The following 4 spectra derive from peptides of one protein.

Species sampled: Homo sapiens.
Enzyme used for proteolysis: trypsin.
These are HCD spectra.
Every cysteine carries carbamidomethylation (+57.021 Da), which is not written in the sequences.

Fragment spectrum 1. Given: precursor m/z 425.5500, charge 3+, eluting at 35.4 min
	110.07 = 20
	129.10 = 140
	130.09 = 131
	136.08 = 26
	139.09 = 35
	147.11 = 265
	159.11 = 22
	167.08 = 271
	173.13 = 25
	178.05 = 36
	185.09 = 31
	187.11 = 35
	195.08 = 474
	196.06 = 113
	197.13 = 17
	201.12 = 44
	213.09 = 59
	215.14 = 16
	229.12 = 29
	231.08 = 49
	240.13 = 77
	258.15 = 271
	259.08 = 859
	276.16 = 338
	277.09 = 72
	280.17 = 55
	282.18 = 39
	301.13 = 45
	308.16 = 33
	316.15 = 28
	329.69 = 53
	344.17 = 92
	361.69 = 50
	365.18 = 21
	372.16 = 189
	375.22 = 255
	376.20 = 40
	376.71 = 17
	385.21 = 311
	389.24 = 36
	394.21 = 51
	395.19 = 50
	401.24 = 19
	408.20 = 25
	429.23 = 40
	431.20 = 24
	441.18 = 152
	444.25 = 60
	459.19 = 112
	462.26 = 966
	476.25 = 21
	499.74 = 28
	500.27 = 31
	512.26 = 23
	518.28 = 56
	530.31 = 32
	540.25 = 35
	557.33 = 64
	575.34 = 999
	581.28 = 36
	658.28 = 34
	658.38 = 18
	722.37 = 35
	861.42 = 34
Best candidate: LYHN[Deamidated]EVEIEK (confident)
Peaks accounted for:
  110.07 H immonium
  129.10 y1-18
  130.09 y1-17
  136.08 Y immonium
  147.11 y1
  258.15 y2-18
  276.16 y2
  365.18 y6-17(2+)
  389.24 y3
  499.74 y8(2+)
  518.28 y4
  581.28 y9(2+)
  658.28 b5
  861.42 y7
Probable second peptide in the scan: EM[Oxidation]LSVEK (2+), giving b2 277.09, y3 375.22, y4 462.26, y5 575.34, y6 722.37

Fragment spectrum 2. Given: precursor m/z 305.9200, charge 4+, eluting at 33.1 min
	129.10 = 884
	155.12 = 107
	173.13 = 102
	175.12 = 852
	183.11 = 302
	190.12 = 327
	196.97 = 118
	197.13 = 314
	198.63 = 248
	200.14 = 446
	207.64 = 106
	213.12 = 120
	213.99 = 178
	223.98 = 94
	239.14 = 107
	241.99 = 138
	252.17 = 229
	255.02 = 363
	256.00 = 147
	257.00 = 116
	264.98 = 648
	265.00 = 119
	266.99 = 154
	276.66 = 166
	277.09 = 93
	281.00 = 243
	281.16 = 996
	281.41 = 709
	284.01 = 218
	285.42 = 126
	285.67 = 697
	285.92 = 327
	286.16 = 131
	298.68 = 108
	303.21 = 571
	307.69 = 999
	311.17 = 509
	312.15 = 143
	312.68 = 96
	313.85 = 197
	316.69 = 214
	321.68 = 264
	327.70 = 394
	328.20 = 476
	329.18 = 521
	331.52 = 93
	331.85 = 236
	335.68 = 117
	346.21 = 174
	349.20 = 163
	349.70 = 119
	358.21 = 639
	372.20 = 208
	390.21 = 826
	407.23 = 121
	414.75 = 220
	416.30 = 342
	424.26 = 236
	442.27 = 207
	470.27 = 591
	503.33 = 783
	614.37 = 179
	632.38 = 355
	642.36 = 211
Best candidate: KAEIM[Oxidation]ESIKR (probable)
Peaks accounted for:
  175.12 y1
  183.11 b2-17
  200.14 b2
  213.12 b4-17(2+)
  252.17 y4(2+)
  303.21 y2
  307.69 y5-18(2+)
  311.17 b3-18
  316.69 y5(2+)
  329.18 b3
  358.21 y6-64(2+)
  390.21 y6(2+)
  416.30 y3
  424.26 b4-18
  442.27 b4
  503.33 y4
  614.37 y5-18
  632.38 y5

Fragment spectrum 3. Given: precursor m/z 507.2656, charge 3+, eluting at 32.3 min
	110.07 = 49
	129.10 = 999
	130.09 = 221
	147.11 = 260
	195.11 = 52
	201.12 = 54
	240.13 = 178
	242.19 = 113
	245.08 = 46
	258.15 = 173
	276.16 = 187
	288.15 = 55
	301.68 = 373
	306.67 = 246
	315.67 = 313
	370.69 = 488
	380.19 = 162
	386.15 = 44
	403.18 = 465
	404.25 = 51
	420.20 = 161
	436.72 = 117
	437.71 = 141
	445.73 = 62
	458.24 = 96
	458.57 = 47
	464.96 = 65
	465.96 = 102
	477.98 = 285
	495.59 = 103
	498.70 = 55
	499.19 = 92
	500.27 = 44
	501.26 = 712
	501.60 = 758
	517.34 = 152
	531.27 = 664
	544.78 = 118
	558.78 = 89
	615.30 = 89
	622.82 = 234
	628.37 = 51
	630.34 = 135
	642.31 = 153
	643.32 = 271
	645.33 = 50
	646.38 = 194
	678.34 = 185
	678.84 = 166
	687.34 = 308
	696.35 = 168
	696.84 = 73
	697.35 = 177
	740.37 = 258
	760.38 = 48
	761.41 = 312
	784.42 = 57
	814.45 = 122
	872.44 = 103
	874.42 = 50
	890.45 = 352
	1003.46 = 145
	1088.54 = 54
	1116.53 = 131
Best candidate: RMDKVEDELKEK (confident)
Peaks accounted for:
  129.10 y1-18
  130.09 y1-17
  147.11 y1
  242.19 internal LK
  245.08 internal ED
  258.15 y2-18
  276.16 y2
  288.15 b2
  306.67 b5-18(2+)
  315.67 b5(2+)
  380.19 b6(2+)
  386.15 b3-17
  403.18 b3
  404.25 y3
  436.72 y7-18(2+)
  437.71 b7(2+)
  445.73 y7(2+)
  501.26 precursor-18(3+)
  501.60 precursor-17(3+)
  517.34 y4
  531.27 b4
  558.78 b9(2+)
  622.82 b10(2+)
  628.37 y5-18
  630.34 b5
  646.38 y5
  678.34 b11-18(2+)
  678.84 b11-17(2+)
  687.34 b11(2+)
  761.41 y6
  872.44 y7-18
  874.42 b7
  890.45 y7
  1003.46 b8
  1088.54 a9
  1116.53 b9

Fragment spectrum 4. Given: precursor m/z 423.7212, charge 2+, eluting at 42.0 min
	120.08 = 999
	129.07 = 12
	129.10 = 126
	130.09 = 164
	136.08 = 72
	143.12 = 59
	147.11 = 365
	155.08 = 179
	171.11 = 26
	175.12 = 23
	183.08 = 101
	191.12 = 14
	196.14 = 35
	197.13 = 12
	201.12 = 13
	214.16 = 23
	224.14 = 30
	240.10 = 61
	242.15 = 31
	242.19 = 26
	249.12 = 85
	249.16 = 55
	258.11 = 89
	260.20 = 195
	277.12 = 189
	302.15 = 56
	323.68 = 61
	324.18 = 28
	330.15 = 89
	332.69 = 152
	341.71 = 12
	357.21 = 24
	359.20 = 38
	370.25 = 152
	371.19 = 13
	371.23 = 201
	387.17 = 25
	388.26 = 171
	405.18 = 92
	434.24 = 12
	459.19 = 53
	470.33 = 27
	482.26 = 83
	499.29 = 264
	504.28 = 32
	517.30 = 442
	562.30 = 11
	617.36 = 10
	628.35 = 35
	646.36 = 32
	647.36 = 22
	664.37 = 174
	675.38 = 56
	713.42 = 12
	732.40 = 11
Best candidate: [Gln->pyro-Glu]-QAFEQIK (confident)
Peaks accounted for:
  120.08 F immonium
  129.10 y1-18
  130.09 y1-17
  147.11 y1
  155.08 a2
  183.08 b2
  214.16 internal QI-28
  240.10 internal EQ-18
  242.15 internal QI
  242.19 y2-18
  249.12 internal FE-28
  258.11 internal EQ
  260.20 y2
  277.12 internal FE
  302.15 a3
  323.68 y5-18(2+)
  324.18 y5-17(2+)
  330.15 b3
  332.69 y5(2+)
  359.20 y6-18(2+)
  370.25 y3-18
  371.23 y3-17
  387.17 internal FEQ-18
  388.26 y3
  405.18 internal FEQ
  459.19 b4
  499.29 y4-18
  517.30 y4
  646.36 y5-18
  664.37 y5

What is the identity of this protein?
Structural maintenance of chromosomes protein 1A (SMC1A, Q14683).

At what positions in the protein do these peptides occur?
LYHNEVEIEK (228-237), RMDKVEDELKEK (255-266), KAEIMESIKR (500-509), QAFEQIK (1057-1063).

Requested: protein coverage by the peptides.
Together they cover 39 out of 1233 residues (3%).